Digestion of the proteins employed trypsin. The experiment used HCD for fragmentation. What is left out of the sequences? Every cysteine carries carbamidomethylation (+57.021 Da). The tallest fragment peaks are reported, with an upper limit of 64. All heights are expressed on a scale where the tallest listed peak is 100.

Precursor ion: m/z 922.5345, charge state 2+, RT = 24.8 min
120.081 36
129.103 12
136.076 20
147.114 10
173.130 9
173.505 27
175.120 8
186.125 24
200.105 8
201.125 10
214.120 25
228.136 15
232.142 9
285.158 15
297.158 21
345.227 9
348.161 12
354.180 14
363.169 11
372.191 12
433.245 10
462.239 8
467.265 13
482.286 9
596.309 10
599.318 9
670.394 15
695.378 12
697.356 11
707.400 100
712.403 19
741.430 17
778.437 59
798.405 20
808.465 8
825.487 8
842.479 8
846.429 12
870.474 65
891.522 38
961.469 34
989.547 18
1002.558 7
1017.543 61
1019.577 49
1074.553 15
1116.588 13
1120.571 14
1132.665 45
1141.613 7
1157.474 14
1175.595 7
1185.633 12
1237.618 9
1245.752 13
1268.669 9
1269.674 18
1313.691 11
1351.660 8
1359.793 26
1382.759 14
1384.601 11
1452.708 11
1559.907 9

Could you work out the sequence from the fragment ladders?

The uncharged mass of the precursor at m/z 922.5345 (2+) is 1843.054 Da.

y ions: C-terminus first, starting mass water plus a proton (19.018):
y1 175.120: +156.102 = R
y2 232.142: +57.022 = G
y3 345.227: +113.085 = L/I
y4 482.286: +137.059 = H
y ion 707.400: +225.114 = maybe P + Q; order not shown
y ion 778.437: +71.037 = A
y ion 891.522: +113.085 = L/I
y ion 1019.577: +128.055 = Q
y ion 1132.665: +113.088 = L/I
y ion 1245.752: +113.087 = L/I
y ion 1359.793: +114.041 = N
y ion 1559.907: +200.114 = maybe L/I + S, or T + V; order not shown
Remaining mass between the last y ion and MH+: 284.15 = maybe Q + R; order not shown

b ladder from the N-terminus, baseline proton = 1.007:
b2 214.120: +213.113 = maybe G + R, or N + V; order not shown
b3 285.158: +71.038 = A
b4 372.191: +87.033 = S
b6 599.318: +227.127 = maybe A + R, or L/I + N, or Q + V; order not shown
b7 712.403: +113.085 = L/I
b8 825.487: +113.084 = L/I

Across the two ladders, b 372.191 to the complement of y 1359.793: 113.09 = L/I

Reading, N- to C-terminus: <213.113>ASLNLLQLA<225.114>HLGR (unresolved stretches are given as masses). Any L could be I.

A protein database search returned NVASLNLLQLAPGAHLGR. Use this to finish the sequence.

213.113: NV, 213.111 by calculation
225.114: PGA, 225.111 by calculation
The peptide's calculated mass is 1843.043 Da.

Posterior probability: 0.99
Labelled peaks: 173.13 internal SL-28; 175.12 y1; 186.13 a2; 201.13 internal SL; 214.12 b2; 228.14 internal LN; 232.14 y2; 285.16 b3; 297.16 internal APGA; 345.23 y3; 354.18 b4-18; 372.19 b4; 467.27 b5-18; 482.29 y4; 599.32 b6; 695.38 b7-17; 707.40 y7; 712.40 b7; 778.44 y8; 808.47 b8-17; 825.49 b8; 891.52 y9; 1002.56 y10-17; 1019.58 y10; 1132.67 y11; 1245.75 y12; 1359.79 y13; 1559.91 y15